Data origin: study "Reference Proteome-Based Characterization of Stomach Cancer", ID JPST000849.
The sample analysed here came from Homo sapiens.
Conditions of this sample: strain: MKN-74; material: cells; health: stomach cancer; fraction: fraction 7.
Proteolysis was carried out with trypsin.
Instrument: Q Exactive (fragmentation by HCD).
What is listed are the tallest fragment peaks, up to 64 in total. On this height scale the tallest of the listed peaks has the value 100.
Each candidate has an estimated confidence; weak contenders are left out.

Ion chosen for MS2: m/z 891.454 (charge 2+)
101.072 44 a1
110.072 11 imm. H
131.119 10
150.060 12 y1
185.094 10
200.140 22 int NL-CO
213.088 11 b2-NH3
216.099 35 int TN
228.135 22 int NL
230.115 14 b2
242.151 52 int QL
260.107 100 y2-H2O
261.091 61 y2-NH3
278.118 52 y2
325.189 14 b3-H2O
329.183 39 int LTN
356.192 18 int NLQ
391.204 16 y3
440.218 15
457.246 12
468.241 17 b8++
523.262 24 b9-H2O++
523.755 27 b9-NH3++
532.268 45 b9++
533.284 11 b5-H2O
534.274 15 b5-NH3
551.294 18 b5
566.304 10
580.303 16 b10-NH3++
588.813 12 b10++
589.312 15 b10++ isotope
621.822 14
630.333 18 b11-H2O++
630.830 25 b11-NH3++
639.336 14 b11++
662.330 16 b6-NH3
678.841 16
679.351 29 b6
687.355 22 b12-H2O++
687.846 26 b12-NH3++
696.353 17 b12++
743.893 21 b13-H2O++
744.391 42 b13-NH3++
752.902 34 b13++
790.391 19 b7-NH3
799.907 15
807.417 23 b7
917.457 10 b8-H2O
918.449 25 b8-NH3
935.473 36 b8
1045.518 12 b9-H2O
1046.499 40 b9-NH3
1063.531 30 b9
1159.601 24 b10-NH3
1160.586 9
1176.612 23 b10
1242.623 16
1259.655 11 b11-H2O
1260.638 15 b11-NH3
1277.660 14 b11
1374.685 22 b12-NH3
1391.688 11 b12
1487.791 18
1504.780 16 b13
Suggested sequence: QTIAHQQQQLTNLQM
Confidence: 99%
Lower-ranked matches: none close
Mods: none; Formula: C74H124N24O25S; Intensity explained: 90%; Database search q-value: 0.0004; From protein: Poly(U)-binding-splicing factor PUF60 (PUF60, Q9UHX1); Position in protein: 86-100; Protein's organism: Homo sapiens; Measured neutral mass: 1780.893 Da; Termini: one end was not made by the enzyme